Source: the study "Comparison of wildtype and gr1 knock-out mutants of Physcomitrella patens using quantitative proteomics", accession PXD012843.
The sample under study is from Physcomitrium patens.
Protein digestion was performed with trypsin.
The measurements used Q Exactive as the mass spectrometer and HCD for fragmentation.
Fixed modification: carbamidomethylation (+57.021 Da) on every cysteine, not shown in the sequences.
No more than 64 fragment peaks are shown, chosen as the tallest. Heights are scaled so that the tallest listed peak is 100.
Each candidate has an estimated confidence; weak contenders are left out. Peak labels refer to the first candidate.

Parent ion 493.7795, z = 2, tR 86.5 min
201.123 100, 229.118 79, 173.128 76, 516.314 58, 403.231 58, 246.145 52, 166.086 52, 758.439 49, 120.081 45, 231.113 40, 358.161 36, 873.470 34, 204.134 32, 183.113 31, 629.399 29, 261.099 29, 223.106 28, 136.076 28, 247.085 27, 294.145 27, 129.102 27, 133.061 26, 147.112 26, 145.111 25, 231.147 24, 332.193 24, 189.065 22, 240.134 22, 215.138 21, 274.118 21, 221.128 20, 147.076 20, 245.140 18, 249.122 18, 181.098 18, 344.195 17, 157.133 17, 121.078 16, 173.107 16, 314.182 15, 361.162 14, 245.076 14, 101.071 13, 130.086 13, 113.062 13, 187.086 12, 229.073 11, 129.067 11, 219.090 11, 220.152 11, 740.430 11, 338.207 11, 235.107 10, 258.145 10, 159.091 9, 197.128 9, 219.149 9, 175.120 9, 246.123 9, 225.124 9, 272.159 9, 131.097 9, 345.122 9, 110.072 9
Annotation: 101.07 [imm Q], 129.10 [y1-H2O], 130.09 [y1-NH3], 147.11 [y1], 201.12 [a2], 204.13 [y2], 229.12 [b2], 314.18 [y3-H2O], 332.19 [y3], 358.16 [b3], 403.23 [y4], 516.31 [y5], 629.40 [y6], 740.43 [y7-H2O], 758.44 [y7], 873.47 [y8]
Peptide call: LDELLAQGK [50%]; else LDELIAQGK [50%]
The I/L forms fit the peaks equally well.
Observed mass: 985.544 Da